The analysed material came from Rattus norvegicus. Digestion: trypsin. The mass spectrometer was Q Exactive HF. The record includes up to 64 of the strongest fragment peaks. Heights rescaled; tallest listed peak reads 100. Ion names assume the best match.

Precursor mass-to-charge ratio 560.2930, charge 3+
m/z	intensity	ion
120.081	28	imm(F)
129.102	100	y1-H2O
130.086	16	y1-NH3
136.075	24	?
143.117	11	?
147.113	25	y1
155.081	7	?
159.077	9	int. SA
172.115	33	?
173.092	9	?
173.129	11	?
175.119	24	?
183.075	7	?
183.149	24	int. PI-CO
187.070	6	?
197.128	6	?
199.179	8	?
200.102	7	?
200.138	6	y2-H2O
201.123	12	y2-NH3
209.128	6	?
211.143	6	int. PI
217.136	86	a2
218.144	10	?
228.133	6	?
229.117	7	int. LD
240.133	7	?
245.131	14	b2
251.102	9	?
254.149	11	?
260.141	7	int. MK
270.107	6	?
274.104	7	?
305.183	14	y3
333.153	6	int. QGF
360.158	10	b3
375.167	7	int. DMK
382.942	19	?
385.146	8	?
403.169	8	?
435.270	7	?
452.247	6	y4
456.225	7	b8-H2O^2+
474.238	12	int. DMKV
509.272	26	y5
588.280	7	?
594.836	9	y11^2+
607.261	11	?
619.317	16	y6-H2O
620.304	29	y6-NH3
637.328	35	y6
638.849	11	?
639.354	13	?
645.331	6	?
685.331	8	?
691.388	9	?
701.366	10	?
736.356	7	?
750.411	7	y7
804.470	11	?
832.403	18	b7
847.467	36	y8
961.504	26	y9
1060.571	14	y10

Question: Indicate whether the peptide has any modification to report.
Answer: No.

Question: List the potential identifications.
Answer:
* MLDMKVNPIQGFSAK: 99%

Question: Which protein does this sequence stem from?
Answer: Cytochrome c oxidase subunit 4 isoform 1, mitochondrial (Cox4i1, P10888), residues 145 to 159; number of other genes with the same peptide: 1.